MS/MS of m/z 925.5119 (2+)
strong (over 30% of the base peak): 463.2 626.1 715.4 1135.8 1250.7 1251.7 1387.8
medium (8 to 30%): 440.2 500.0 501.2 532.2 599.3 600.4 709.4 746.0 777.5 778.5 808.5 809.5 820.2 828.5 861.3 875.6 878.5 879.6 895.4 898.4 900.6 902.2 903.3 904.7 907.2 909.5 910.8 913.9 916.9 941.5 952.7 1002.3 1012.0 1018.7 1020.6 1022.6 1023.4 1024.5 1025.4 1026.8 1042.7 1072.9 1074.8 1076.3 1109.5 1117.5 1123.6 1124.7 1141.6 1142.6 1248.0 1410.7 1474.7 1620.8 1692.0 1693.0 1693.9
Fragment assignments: 1387.8 -> b10 | 463.2 -> y2 | 715.4 -> b4 | 1250.7 -> y9 | 1251.7 -> y9 isotope | 1135.8 -> y8 | 626.1 -> y9++ | 909.5 -> y6 | 1123.6 -> b8-H2O | 941.5 -> b6 | 709.4 -> y4 | 828.5 -> b5 | 1022.6 -> y7 | 600.4 -> b3 | 808.5 -> y5 | 1141.6 -> b8 | 440.2 -> b2 | 1042.7 -> b7 | 1023.4 -> y7 isotope | 1474.7 -> b11 | 1124.7 -> b8-H2O isotope | 1410.7 -> y10
Leading candidate: [+229.1629]-PLC[+57.0215]DLLTVMDSK[+229.1629]
Probability: 0.99
Chemical formula: C75[13C]8H142N16[15N]2O24S2 | Monoisotopic mass: 1849.0095 Da | Matched intensity: 56% | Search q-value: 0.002 | Measured neutral mass: 1849.009 Da

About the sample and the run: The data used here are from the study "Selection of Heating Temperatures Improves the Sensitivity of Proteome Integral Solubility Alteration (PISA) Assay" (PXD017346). The sample originates from Homo sapiens. Sample details: material: cell line lysate. The proteins underwent trypsin digestion. Spectra from Orbitrap Fusion, fragmentation method CID. MS2 resolution: low (0.5 m/z tolerance).